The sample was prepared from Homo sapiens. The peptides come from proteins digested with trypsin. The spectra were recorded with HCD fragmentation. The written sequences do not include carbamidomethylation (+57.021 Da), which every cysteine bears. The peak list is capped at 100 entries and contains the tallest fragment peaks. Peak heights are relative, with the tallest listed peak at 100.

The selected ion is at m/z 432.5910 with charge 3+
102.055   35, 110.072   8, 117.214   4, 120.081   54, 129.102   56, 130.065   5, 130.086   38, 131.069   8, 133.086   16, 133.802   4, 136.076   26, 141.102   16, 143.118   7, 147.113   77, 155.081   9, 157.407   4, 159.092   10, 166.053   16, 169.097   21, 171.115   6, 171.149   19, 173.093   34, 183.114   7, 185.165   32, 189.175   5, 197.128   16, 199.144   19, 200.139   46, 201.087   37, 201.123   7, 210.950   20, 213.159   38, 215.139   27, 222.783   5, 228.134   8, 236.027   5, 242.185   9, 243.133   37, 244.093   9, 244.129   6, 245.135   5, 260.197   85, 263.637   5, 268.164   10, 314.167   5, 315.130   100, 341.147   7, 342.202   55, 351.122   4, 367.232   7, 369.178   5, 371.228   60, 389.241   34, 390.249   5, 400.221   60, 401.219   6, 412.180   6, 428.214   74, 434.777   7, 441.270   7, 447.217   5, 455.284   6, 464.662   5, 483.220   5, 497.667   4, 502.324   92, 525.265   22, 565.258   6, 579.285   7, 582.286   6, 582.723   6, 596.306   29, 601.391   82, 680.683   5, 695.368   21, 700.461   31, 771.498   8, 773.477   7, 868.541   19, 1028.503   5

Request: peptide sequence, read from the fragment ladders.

Charge 3+ and m/z 432.5910 put the neutral mass of the precursor at 1294.751 Da.

y series read C-terminus first; origin at water plus a proton (19.018):
y1 147.113: +128.095 = K
y2 260.197: +113.084 = L/I
y3 389.241: +129.044 = E
y4 502.324: +113.083 = L/I
y5 601.391: +99.067 = V
y6 700.461: +99.070 = V
y7 771.498: +71.037 = A
Last y -> MH+ (whole peptide): 524.26 = a gap that this step does not resolve

b series, read from the N-terminus, beginning at a proton (1.007):
b2 201.087: +200.080 = maybe A + E; order not shown
b3 315.130: +114.043 = N
b4 428.214: +113.084 = L/I
b5 525.265: +97.051 = P
b6 596.306: +71.041 = A
b7 695.368: +99.062 = V

Sequence with mass gaps: {200.080}NLPAVVLELK. Leu and Ile weigh the same, so both are written L.

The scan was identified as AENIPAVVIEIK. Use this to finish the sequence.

The gap of 200.080 is AE, calculated 200.080.
Calculated mass 1294.750 Da; observed 1294.751 Da.

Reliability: 99%
Labelled peaks: y1+ +K at 147.113 | y2+ +I at 260.197 | y3+ +E at 389.241 | y4+ +I at 502.324 | y5+ +V at 601.391 | y6+ +V at 700.461 | y7+ +A at 771.498 | y8++ +P at 434.777 | b2+ +AE at 201.087 | b3+ +N at 315.130 | b4+ +I at 428.214 | b5+ +P at 525.265 | b6+ +A at 596.306 | b7+ +V at 695.368 | y1-H2O+ at 129.102 | y1-NH3+ at 130.086 | y2-H2O+ at 242.185 | y3-H2O+ at 371.228 | a2+ at 173.093 | a4+ at 400.221 | int. PA-CO at 141.102 | int. AV-CO at 143.118 | int. PA at 169.097 | int. AV at 171.115 | int. VV-CO at 171.149 | int. VI-CO at 185.165 | int. VV at 199.144 | int. NI-CO at 200.139 | int. VI at 213.159 | int. IE-CO at 215.139 | int. NI at 228.134 | int. IE at 243.133 | int. EN at 244.093 | int. PAV at 268.164 | int. VIE at 342.202 | int. PAVV at 367.232 | int. VVIE at 441.270 | int. VIEI at 455.284 | immonium E at 102.055